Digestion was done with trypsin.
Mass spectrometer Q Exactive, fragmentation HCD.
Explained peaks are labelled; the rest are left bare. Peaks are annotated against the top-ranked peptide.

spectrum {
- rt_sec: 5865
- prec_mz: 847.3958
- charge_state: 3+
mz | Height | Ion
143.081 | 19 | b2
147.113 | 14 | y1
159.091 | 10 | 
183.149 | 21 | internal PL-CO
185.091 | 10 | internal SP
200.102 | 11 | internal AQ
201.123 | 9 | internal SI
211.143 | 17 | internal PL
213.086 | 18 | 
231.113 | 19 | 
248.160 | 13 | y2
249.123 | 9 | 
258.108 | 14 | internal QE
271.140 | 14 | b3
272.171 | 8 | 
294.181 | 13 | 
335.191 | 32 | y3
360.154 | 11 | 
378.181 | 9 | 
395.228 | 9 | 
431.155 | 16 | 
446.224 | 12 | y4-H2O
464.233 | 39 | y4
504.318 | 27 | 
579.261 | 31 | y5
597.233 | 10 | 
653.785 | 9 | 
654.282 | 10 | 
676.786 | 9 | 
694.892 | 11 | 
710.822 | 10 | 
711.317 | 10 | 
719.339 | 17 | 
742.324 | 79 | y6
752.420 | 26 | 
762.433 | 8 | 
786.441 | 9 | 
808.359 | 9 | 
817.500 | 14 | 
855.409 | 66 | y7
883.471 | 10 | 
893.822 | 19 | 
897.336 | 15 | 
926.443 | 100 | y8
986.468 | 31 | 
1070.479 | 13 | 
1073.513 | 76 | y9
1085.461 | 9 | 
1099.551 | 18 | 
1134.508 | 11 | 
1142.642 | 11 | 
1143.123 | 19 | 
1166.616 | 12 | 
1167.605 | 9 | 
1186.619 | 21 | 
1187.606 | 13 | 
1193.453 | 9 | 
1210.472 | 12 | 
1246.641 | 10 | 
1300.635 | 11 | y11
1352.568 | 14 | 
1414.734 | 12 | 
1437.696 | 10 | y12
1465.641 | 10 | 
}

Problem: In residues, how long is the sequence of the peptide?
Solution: Length: 23 residues.

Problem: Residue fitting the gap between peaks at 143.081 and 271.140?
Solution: Here the gap is 128.059, a match for glutamine (Q) with its residue mass of 128.059.

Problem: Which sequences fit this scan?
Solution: AAQECSISPLCHNLFALYDESTK 99%

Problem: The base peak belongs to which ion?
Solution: The m/z 926.443 peak is y8, meaning the last 8 residues (ALYDESTK), charge 1+.